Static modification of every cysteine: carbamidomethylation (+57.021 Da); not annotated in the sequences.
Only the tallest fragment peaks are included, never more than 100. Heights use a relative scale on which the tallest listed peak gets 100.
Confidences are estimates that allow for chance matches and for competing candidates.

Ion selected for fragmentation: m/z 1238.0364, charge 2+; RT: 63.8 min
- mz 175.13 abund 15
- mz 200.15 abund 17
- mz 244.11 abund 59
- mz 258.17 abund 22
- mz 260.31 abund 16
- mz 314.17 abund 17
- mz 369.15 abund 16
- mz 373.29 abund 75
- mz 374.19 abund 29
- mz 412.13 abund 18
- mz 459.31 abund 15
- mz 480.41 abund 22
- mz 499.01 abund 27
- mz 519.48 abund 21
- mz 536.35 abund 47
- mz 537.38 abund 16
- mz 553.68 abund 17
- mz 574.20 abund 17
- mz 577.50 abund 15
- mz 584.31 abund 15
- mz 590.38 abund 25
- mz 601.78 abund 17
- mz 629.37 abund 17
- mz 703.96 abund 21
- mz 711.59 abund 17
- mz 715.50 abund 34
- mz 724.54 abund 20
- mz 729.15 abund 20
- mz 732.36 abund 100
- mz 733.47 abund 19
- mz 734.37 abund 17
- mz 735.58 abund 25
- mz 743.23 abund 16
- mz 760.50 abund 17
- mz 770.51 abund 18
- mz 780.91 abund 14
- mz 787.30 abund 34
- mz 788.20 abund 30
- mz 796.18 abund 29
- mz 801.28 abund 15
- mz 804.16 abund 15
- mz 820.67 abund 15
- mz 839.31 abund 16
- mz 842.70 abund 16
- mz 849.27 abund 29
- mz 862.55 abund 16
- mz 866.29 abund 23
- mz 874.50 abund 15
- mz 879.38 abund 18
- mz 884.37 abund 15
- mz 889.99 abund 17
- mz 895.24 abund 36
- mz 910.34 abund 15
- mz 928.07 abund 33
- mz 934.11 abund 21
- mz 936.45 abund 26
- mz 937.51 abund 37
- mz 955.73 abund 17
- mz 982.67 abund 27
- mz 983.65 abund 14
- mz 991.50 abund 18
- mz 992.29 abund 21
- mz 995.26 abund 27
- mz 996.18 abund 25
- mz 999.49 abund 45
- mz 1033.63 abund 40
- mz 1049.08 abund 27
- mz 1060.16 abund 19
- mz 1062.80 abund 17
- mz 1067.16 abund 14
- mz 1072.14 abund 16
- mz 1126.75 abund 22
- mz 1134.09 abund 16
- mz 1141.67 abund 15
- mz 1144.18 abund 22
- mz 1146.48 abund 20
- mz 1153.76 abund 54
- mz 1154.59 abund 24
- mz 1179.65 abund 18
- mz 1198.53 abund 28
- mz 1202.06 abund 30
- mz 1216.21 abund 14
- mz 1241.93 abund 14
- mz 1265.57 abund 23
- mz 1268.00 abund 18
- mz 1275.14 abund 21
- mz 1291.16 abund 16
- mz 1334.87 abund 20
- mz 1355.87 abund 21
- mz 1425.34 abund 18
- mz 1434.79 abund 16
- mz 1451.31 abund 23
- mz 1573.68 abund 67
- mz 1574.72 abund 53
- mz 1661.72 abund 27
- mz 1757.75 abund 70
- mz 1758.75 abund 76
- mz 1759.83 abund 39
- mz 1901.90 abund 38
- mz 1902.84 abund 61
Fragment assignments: [(175.13, "y1"), (244.11, "b2"), (258.17, "y2-H2O"), (373.29, "y3"), (536.35, "y4"), (537.38, "y4 M+1"), (574.20, "b5"), (732.36, "y6"), (733.47, "y6 M+1"), (787.30, "y13^2"), (874.50, "a9"), (879.38, "y7 or y15^2"), (884.37, "b9-H2O"), (936.45, "y8"), (999.49, "b10"), (1153.76, "y10"), (1154.59, "y10 M+1"), (1573.68, "y13"), (1574.72, "y13 M+1"), (1757.75, "y15"), (1758.75, "y15 M+1"), (1901.90, "y17")]
Shortlist:
1. GWAQMGSPSPCYGCGFPVYPTR 99%
Monoisotopic mass: 2474.0606 Da
From protein: Shiftless antiviral inhibitor of ribosomal frameshifting protein (SHFL, Q9NUL5)
Taxon: Homo sapiens
Observed mass: 2474.058 Da

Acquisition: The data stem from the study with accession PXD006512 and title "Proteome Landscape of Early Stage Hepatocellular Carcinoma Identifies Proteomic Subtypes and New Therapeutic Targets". This sample is of Homo sapiens origin. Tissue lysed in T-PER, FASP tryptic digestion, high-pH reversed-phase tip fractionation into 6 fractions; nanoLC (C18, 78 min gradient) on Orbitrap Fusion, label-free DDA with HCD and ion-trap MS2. Proteolysis was carried out with trypsin. The instrument in this experiment was Orbitrap Fusion; ions were fragmented by HCD. Fragment tolerance: 0.5 m/z.